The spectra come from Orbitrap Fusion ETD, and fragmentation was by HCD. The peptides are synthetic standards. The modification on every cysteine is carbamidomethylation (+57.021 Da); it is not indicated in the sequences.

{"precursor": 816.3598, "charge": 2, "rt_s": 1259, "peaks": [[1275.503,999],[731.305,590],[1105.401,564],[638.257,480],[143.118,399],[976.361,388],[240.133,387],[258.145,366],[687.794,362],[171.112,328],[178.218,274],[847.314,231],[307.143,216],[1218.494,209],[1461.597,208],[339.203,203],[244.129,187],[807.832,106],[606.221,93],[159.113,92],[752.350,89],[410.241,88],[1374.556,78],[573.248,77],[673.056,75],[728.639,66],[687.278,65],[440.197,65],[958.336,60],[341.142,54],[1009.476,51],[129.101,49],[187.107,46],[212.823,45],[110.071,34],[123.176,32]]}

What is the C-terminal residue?
K (lysine).

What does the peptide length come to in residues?
14 residues long.

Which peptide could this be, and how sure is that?
AVSVGLEECNHECK
Reliability: 99%
Could also be: nothing close

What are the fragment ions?
110.071  imm H
129.101  y1-H2O
143.118  a2
159.113  internal VS-CO
171.112  b2
187.107  internal VS
240.133  b3-H2O
244.129  internal SVG
258.145  b3
307.143  y2
339.203  b4-H2O
573.248  y4
638.257  y10 2+
687.278  y5
687.794  y11 2+
731.305  y12 2+
807.832  precursor-NH3 2+
847.314  y6
958.336  y7-H2O
976.361  y7
1105.401  y8
1218.494  y9
1275.503  y10
1374.556  y11
1461.597  y12